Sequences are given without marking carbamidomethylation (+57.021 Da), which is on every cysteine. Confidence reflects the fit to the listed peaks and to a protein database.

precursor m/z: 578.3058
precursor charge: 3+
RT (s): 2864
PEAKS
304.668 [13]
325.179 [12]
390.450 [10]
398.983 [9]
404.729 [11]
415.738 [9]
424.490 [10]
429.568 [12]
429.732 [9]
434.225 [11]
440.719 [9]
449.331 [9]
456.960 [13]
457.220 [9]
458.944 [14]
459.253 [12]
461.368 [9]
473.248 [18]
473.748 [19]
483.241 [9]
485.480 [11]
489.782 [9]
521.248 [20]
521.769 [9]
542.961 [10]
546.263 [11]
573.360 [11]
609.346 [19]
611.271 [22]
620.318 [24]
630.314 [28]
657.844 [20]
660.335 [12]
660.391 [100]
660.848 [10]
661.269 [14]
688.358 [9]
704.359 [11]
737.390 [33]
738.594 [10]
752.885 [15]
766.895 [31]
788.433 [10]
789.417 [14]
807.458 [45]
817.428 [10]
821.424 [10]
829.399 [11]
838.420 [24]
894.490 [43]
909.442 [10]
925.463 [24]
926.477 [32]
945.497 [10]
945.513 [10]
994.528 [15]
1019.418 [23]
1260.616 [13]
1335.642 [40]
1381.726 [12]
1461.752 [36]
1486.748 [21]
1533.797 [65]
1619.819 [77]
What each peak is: {"b7(2+)": 429.732, "y4": 434.225, "b8(2+)": 473.248, "b8(2+) iso1": 473.748, "y5": 521.248, "b9(2+)": 521.769, "y6": 620.318, "y12(2+)": 657.844, "y14(2+)": 766.895, "b8": 945.497, "y13": 1461.752, "y15": 1619.819}
Match: LSAFRPWSPAVSASEK 0.98
Chemical formula: C79H121N21O23 | Theoretical neutral mass: 1731.8944 Da | Error: +0.7 ppm | Explained intensity: 23% | Backbone bonds with an ion: 10 of 15 | Protein match: Ski oncogene (SKI, P12755) | Residues: 376-391 | Measured neutral mass: 1731.896 Da | Order not shown by the fragments: R5-W7, A13-K16

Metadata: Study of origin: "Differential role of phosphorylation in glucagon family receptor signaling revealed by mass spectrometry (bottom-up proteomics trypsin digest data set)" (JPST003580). Sample species: Homo sapiens. Experimental condition: strain: FreeStyle 293-F; material: cells; treatment: biotinylated GCGR agonist; dose: 1 µM; time: 10 min. The proteins were cleaved with trypsin.